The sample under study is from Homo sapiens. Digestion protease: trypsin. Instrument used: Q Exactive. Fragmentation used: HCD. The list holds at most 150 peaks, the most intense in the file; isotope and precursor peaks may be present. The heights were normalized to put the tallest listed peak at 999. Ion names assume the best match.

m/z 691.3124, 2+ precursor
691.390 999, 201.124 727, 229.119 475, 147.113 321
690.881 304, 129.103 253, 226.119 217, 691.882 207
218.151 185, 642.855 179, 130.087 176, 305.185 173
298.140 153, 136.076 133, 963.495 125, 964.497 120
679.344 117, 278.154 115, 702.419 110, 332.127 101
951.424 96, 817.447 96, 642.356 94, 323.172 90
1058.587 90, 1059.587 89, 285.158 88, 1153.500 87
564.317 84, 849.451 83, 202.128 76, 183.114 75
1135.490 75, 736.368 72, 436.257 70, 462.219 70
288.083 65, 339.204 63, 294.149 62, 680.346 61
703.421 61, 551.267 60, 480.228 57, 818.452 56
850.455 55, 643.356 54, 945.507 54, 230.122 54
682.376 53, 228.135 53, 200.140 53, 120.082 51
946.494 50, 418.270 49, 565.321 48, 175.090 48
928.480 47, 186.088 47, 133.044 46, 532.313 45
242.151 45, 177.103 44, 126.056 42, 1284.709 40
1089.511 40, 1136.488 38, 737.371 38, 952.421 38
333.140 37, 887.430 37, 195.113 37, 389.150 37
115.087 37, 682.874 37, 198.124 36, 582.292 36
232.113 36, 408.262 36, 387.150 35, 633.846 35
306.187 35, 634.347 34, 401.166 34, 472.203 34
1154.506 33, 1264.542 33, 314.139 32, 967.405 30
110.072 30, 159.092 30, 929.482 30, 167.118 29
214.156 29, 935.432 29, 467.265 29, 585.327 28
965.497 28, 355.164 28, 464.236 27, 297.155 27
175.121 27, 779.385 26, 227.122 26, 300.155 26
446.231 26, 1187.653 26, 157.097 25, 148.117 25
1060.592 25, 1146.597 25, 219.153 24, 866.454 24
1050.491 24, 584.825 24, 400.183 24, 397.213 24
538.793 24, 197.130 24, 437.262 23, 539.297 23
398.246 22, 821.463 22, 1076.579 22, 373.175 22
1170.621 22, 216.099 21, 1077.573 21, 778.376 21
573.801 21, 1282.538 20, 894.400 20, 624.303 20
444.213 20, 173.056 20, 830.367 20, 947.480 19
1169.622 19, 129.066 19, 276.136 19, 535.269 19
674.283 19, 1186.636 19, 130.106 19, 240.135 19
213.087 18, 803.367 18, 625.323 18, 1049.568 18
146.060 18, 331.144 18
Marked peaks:
129.103,y1-H2O+
130.087,y1-NH3+
130.106,y1-H2O+ isotope
147.113,y1+
148.117,y1+ isotope
159.092,imm W
201.124,a2+
202.128,a2+ isotope
229.119,b2+
230.122,b2+ isotope
278.154,y2+
288.083,internal GDD
300.155,internal DIA
332.127,b3+
387.150,internal VGDD
389.150,internal ECVG
401.166,internal GDDI
462.219,y3-H2O+
480.228,y3+
551.267,y4+
779.385,y6+
894.400,y7+
951.424,y8+
952.421,y8+ isotope
1050.491,y9+
1135.490,y10-H2O+
1136.488,y10-H2O+ isotope
1153.500,y10+
1154.506,y10+ isotope
1264.542,y11-H2O+
1282.538,y11+
Suggested sequence: VECVGDDIAW(ox)MK
Match confidence: possible
Next best: VECVGDDIAWM(ox)K - unlikely
Positional isomers that this scan does not fully resolve.
Taxon: Homo sapiens